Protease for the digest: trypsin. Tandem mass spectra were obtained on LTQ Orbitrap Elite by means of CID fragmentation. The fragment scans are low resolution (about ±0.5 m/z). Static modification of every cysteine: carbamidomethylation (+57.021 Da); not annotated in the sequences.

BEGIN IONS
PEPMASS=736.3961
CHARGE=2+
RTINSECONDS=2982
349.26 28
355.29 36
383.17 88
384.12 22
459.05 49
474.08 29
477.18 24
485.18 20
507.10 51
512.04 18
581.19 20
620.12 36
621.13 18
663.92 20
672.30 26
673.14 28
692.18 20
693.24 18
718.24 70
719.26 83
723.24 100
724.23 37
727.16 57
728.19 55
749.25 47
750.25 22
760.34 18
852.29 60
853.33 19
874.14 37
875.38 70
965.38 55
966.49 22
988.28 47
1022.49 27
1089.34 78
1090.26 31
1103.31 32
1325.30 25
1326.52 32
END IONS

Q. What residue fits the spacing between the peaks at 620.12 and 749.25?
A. Gap 129.13: glutamate (E), residue mass 129.04.

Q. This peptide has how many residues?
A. The peptide is 13 residues long.

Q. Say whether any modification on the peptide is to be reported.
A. None.

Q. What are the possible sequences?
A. RIIPQDELGSSEK
Match confidence: 0.99
Lower-ranked matches: none found

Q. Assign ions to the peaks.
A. [(507.10, "y5"), (620.12, "y6"), (749.25, "y7"), (1089.34, "y10"), (383.17, "b3"), (723.24, "b6"), (852.29, "b7"), (965.38, "b8"), (1022.49, "b9"), (355.29, "a3"), (727.16, "parent-H2O(2+)"), (384.12, "b3 M+1"), (621.13, "y6 M+1"), (724.23, "b6 M+1"), (750.25, "y7 M+1"), (853.33, "b7 M+1"), (966.49, "b8 M+1"), (1090.26, "y10 M+1")]

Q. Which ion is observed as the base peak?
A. The ion at m/z 723.24 is b6, corresponding to the first 6 residues (RIIPQD), charge 1+.